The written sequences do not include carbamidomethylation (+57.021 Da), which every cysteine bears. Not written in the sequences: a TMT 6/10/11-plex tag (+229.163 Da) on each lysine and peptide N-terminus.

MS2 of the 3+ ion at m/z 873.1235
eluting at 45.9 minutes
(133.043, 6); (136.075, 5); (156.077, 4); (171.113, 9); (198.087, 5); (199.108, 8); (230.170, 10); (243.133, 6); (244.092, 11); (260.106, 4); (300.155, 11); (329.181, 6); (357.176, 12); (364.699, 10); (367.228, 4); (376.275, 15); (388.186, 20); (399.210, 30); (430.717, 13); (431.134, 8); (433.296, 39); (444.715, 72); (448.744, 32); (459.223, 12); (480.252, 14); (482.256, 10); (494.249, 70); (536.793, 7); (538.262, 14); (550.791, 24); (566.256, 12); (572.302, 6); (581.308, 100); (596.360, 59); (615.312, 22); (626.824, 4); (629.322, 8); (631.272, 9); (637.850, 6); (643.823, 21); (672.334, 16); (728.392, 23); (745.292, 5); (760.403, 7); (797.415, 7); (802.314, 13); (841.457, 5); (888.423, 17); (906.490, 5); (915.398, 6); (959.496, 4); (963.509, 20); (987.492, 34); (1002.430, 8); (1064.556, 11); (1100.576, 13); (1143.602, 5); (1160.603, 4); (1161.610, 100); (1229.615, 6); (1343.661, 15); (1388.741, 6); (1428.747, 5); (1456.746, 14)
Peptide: HDFVCVIEGGLPTGD[-18.0106]GGVYGK (85%); other (15%)
Modifications: dehydration on D15 | Calculated mass: 2616.3412 Da | Precursor error: +2.9 ppm | Matched intensity: 77% | Backbone bonds with an ion: 17 of 20 | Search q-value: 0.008 | From protein: cytochrome-c3 hydrogenase (DQK91_07030, A0A6P1ZIM3) | Organism: Oceanidesulfovibrio marinus | Measured neutral mass: 2616.349 Da | Residues the ladder does not order: D15-V18
Peak annotations:
- 376.275: y1+
- 433.296: y2+
- 596.360: y3+
- 906.490: y7+
- 963.509: y8+
- 1064.556: y9+
- 1161.610: y10+
- 581.308: y10++
- 637.850: y11++
- 1388.741: y13+
- 367.228: b1+
- 482.256: b2+
- 629.322: b3+
- 728.392: b4+
- 364.699: b4++
- 888.423: b5+
- 444.715: b5++
- 987.492: b6+
- 494.249: b6++
- 1100.576: b7+
- 550.791: b7++
- 1229.615: b8+
- 615.312: b8++
- 643.823: b9++
- 1343.661: b10+
- 672.334: b10++
- 1456.746: b11+
- 1143.602: y10-H2O+
- 572.302: y10-H2O++
- 959.496: a6+
- 1428.747: a11+
- 171.113: GL internal
- 199.108: PT internal
- 243.133: IE internal
- 244.092: EGG internal
- 260.106: VC internal
- 300.155: IEG internal
- 357.176: IEGG internal
- 133.043: imm. C(cam)
- 136.075: imm. Y
- 230.170: intact tag

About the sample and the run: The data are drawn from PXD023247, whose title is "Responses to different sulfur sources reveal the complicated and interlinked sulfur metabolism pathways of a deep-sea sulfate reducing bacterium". The sample under study is from Oceanidesulfovibrio marinus. Sample conditions: run type: fraction series; strain: CS1; material: cells. Proteins were cut into peptides with trypsin. Acquired on Q Exactive Plus with HCD.